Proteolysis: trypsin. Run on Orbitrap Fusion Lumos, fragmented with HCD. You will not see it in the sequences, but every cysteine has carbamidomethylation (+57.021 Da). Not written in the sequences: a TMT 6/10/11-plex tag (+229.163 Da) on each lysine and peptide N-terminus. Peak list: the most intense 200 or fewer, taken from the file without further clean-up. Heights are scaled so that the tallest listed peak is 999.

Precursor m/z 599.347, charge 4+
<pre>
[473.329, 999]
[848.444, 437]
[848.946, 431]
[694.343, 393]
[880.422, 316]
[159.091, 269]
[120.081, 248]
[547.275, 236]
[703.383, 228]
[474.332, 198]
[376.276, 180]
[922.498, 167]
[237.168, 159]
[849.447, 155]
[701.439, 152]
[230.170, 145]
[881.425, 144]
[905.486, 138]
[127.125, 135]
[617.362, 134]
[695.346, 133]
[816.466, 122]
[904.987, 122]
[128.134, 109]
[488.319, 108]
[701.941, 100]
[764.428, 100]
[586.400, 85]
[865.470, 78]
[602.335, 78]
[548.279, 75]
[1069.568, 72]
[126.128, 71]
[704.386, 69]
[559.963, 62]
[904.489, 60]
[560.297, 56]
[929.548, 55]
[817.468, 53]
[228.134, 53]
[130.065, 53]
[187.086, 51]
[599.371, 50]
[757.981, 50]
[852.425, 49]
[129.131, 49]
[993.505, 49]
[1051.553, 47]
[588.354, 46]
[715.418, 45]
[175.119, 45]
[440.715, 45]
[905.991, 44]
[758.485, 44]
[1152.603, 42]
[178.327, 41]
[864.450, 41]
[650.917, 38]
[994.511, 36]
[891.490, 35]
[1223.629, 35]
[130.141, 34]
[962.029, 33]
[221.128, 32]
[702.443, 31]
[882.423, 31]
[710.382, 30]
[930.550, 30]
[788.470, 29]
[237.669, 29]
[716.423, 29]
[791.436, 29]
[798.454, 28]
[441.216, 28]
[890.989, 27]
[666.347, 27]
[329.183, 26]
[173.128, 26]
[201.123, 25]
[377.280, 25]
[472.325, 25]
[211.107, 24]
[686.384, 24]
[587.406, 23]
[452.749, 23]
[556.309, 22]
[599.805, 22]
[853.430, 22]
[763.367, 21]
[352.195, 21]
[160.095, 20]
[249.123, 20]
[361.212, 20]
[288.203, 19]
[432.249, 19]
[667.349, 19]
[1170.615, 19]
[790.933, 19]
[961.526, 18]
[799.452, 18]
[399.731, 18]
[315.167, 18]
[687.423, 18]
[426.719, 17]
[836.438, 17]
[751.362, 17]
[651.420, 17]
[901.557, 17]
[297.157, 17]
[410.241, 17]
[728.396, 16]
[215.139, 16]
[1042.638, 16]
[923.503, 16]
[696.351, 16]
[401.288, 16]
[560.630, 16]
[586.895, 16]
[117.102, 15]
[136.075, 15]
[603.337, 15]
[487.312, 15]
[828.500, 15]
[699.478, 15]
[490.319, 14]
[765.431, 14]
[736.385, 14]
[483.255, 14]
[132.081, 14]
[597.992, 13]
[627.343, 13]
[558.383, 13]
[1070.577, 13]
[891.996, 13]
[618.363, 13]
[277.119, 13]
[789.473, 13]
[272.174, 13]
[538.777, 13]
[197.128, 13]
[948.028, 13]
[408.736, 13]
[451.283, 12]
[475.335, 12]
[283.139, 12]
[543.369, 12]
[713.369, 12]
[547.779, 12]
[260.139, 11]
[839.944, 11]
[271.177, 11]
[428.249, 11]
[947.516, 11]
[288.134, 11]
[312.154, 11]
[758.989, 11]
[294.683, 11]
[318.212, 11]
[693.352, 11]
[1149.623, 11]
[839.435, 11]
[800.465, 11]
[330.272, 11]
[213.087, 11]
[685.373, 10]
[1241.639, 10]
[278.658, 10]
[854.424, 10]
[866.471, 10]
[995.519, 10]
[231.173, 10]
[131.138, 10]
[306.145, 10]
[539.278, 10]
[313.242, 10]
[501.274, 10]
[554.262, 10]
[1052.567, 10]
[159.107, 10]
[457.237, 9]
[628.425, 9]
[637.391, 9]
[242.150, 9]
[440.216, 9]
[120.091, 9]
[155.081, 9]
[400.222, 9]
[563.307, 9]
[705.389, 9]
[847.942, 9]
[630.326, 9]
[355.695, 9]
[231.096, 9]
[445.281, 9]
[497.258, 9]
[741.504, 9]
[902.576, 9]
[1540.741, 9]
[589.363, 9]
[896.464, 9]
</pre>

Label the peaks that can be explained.
376.276: y1 +K
473.329: y2 +P
237.168: y2^2+
586.400: y6^2+
650.917: y7^2+ +E
701.439: y8^2+ +T
757.981: y9^2+ +L
361.212: b1 +M
432.249: b2 +A
547.275: b3 +D
694.343: b4 +F
880.422: b5 +W
993.505: b6 +L
790.933: b9^2+ +TEK
848.444: b10^2+ +D
904.987: b11^2+ +L
961.526: b12^2+ +I
839.435: b10-18^2+
666.347: a4
852.425: a5
197.128: internal LT-18
213.087: internal TE-18
215.139: internal LT
231.096: internal TE
588.354: internal TEK
602.335: internal EKD
703.383: internal TEKD
715.418: internal EKDL
120.081: imm F
159.091: imm W
230.170: intact tag
126.128: reporter
127.125: reporter
128.134: reporter
129.131: reporter
130.141: reporter
131.138: reporter
160.095: imm W M+1
231.173: intact tag M+1
237.669: y2^2+ M+1
377.280: y1 M+1
474.332: y2 M+1
475.335: y2 M+2
548.279: b3 M+1
603.337: internal EKD M+1
651.420: y7^2+ M+1
667.349: a4 M+1
695.346: b4 M+1
696.351: b4 M+2
701.941: y8^2+ M+1
702.443: y8^2+ M+2
704.386: internal TEKD M+1
705.389: internal TEKD M+2
716.423: internal EKDL M+1
758.485: y9^2+ M+1
758.989: y9^2+ M+2
791.436: b9^2+ M+1
839.944: b10-18^2+ M+1
848.946: b10^2+ M+1
849.447: b10^2+ M+2
853.430: a5 M+1
881.425: b5 M+1
882.423: b5 M+2
905.486: b11^2+ M+1
905.991: b11^2+ M+2
962.029: b12^2+ M+1
994.511: b6 M+1
995.519: b6 M+2

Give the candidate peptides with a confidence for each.
MADFWLTEKDLIPK
Confidence in the match: 0.99